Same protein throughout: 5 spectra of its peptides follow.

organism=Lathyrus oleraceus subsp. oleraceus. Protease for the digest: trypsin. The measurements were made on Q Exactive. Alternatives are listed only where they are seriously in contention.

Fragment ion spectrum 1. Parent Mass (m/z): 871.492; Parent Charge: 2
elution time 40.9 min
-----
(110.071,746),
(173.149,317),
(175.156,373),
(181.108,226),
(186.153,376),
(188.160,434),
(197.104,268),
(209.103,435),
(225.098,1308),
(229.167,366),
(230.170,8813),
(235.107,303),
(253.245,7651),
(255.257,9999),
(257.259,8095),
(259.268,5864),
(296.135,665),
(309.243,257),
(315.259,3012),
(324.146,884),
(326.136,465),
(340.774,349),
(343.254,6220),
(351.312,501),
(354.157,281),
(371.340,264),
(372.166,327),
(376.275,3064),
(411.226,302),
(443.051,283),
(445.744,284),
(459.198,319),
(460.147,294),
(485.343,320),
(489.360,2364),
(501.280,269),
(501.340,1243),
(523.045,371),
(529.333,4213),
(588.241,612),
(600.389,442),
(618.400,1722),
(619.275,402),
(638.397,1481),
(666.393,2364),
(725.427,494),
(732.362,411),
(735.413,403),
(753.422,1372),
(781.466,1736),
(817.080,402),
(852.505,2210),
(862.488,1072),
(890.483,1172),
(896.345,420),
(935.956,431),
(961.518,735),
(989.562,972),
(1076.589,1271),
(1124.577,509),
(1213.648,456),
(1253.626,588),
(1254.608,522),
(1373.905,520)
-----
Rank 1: [TMT6plex]-LWHSHAYEIK[TMT6plex] (prob. 99%)
Explained peaks:
376.275	y1
489.360	y2
618.400	y3
781.466	y4
852.505	y5
989.562	y6
1076.589	y7
1213.648	y8
343.254	b1
529.333	b2
666.393	b3
753.422	b4
890.483	b5
445.744	b5^2
961.518	b6
1124.577	b7
1253.626	b8
600.389	y3-H2O
735.413	b4-H2O
315.259	a1
501.340	a2
638.397	a3
725.427	a4
862.488	p-H2O^2
181.108	internal HA-CO
197.104	internal HS-CO
209.103	internal HA
225.098	internal HS
235.107	internal AY
296.135	internal SHA
324.146	internal WH
372.166	internal HAY
459.198	internal SHAY
110.071	H immonium
230.170	tag ion

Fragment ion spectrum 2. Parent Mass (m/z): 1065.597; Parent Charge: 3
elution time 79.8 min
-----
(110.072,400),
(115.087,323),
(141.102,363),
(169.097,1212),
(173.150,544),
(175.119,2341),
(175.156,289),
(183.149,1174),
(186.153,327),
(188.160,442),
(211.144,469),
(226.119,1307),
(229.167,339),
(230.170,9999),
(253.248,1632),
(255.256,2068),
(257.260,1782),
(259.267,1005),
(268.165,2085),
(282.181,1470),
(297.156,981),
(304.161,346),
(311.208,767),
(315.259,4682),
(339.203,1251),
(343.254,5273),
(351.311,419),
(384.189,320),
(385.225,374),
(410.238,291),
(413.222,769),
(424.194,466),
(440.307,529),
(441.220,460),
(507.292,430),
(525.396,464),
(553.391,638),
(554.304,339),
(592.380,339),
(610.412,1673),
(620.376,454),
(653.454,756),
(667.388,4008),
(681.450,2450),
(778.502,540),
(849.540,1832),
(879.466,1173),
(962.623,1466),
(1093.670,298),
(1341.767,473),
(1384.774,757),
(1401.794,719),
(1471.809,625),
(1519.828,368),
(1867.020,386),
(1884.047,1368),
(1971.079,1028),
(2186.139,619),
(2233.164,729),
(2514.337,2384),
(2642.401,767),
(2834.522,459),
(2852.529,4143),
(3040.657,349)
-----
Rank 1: [TMT6plex]-LPLGAPALMMSPQAVSPGLVRPDLLHER (prob. 99%)
Explained peaks:
175.119	y1
304.161	y2
441.220	y3
554.304	y4
667.388	y5
879.466	y7
1401.794	y12
1884.047	y17
1971.079	y18
2233.164	y20
2514.337	y23
2642.401	y25
2852.529	y27
343.254	b1
440.307	b2
553.391	b3
610.412	b4
681.450	b5
778.502	b6
849.540	b7
962.623	b8
1093.670	b9
424.194	y3-NH3
1384.774	y12-NH3
1471.809	y13-NH3
1867.020	y17-NH3
2834.522	y27-H2O
1519.828	b13-NH3
315.259	a1
525.396	a3
653.454	a5
141.102	internal AP-CO
169.097	internal AP
183.149	internal PL-CO
211.144	internal PL
226.119	internal PQ
268.165	internal PLG
282.181	internal PAL
297.156	internal PQA
339.203	internal PLGA
384.189	internal SPQA
413.222	internal PALM
507.292	internal PLGAPA
110.072	H immonium
230.170	tag ion

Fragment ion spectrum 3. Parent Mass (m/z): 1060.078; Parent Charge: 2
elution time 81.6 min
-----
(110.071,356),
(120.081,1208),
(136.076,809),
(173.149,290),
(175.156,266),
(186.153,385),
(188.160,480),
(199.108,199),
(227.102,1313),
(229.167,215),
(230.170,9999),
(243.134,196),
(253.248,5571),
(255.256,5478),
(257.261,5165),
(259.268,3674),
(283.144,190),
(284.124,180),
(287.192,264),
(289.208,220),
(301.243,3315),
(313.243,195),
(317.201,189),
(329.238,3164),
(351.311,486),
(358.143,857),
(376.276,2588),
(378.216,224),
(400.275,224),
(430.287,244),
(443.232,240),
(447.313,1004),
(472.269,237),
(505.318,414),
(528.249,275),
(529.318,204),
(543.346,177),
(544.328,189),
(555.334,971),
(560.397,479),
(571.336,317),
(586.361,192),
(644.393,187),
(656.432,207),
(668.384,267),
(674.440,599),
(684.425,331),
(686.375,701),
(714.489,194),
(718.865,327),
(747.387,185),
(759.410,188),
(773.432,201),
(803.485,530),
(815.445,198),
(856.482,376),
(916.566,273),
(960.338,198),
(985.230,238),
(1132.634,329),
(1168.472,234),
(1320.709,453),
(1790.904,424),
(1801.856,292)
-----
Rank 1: [TMT6plex]-VPEMIGMSELENLAK[TMT6plex] (prob. 99%)
Explained peaks:
376.276	y1
447.313	y2
560.397	y3
674.440	y4
803.485	y5
916.566	y6
1132.634	y8
1320.709	y10
329.238	b1
555.334	b3
686.375	b4
856.482	b6
430.287	y2-NH3
656.432	y4-H2O
301.243	a1
358.143	internal PEM
528.249	internal PEMIG
230.170	tag ion

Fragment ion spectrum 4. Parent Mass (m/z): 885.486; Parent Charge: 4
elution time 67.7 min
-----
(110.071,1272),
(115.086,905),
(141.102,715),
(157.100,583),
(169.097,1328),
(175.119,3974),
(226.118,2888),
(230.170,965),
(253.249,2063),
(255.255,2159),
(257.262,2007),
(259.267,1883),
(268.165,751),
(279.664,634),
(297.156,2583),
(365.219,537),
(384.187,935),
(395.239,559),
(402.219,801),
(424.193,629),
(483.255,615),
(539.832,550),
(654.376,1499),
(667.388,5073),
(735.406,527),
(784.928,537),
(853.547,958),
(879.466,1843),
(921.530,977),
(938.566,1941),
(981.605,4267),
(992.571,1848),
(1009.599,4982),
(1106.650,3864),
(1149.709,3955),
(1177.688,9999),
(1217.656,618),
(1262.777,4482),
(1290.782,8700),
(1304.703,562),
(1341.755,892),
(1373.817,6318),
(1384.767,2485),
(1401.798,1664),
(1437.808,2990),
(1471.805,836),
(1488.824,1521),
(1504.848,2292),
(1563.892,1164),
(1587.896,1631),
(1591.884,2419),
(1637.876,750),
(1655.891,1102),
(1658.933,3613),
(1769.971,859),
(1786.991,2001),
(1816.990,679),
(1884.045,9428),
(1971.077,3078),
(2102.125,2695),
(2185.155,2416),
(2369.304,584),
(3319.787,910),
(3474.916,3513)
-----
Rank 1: [TMT6plex]-GDRLPLGAPALM[Oxidation]MSPQAVSPGLVRPDLLHER (prob. 90%) / [TMT6plex]-GDRLPLGAPALMM[Oxidation]SPQAVSPGLVRPDLLHER (prob. 10%)
These differ only in where the modification sits.
Explained peaks under the best match:
175.119	y1
667.388	y5
879.466	y7
1401.798	y12
1488.824	y13
1587.896	y14
1658.933	y15
1786.991	y16
1884.045	y17
1971.077	y18
2102.125	y19
402.219	b2
279.664	b3^2
938.566	b7
1009.599	b8
1106.650	b9
1177.688	b10
1290.782	b11
1437.808	b12
784.928	b13^2
1655.891	b14
424.193	y3-NH3
1384.767	y12-NH3
1471.805	y13-NH3
1769.971	y16-NH3
2185.155	y20-CH4SO
654.376	b4-NH3
921.530	b7-NH3
992.571	b8-NH3
1373.817	b12-CH4SO
1504.848	b13-CH4SO
1591.884	b14-CH4SO
1637.876	b14-H2O
1816.990	b16-CH4SO
981.605	a8
1262.777	a11
141.102	internal AP-CO
169.097	internal AP
226.118	internal PQ
268.165	internal PLG
297.156	internal PQA
384.187	internal SPQA
483.255	internal PQAVS
110.071	H immonium
230.170	tag ion

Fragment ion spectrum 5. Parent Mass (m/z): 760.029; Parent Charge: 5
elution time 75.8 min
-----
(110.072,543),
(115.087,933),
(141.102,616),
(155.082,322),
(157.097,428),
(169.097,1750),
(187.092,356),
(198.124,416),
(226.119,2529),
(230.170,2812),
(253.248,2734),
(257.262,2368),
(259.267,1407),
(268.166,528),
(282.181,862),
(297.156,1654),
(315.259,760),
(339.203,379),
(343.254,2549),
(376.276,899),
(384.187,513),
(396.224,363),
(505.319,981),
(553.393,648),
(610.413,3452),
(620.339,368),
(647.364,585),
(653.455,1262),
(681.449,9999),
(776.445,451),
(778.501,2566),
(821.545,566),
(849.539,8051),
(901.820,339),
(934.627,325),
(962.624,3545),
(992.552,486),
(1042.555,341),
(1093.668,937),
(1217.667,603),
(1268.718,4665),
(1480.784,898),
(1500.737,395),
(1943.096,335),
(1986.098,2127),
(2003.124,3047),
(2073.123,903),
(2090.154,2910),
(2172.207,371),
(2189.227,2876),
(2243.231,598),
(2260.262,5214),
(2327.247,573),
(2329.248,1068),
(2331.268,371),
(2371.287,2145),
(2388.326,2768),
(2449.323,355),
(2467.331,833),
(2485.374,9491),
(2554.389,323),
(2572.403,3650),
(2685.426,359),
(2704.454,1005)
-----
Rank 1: [TMT6plex]-LPLGAPALMMSPQAVSPGLVRPDLLHERDEK[TMT6plex] (prob. 99%)
Explained peaks:
376.276	y1
505.319	y2
620.339	y3
776.445	y4
1042.555	y6
1268.718	y8
1480.784	y10
2003.124	y15
2090.154	y16
2189.227	y17
2260.262	y18
2388.326	y19
2485.374	y20
2572.403	y21
901.820	y22^3
343.254	b1
553.393	b3
610.413	b4
681.449	b5
778.501	b6
849.539	b7
962.624	b8
1093.668	b9
1986.098	y15-NH3
2073.123	y16-NH3
2172.207	y17-NH3
2243.231	y18-NH3
2371.287	y19-NH3
2554.389	y21-H2O
2685.426	y22-H2O
315.259	a1
653.455	a5
821.545	a7
934.627	a8
141.102	internal AP-CO
155.082	internal PG
169.097	internal AP
198.124	internal PQ-CO
226.119	internal PQ
268.166	internal PLG
282.181	internal PAL
297.156	internal PQA
339.203	internal PLGA
384.187	internal SPQA
396.224	internal PQAV
110.072	H immonium
230.170	tag ion

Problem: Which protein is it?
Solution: Oil body-associated protein 2A (KIW84_015179, A0A9D5BQ22, Pisum sativum).

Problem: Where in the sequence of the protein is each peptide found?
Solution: LWHSHAYEIK (116-125), VPEMIGMSELENLAK (134-148), GDRLPLGAPALMMSPQAVSPGLVRPDLLHER (162-192), LPLGAPALMMSPQAVSPGLVRPDLLHER (165-192), LPLGAPALMMSPQAVSPGLVRPDLLHERDEK (165-195).

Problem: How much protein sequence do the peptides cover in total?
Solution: 59 of 246 residues (24%).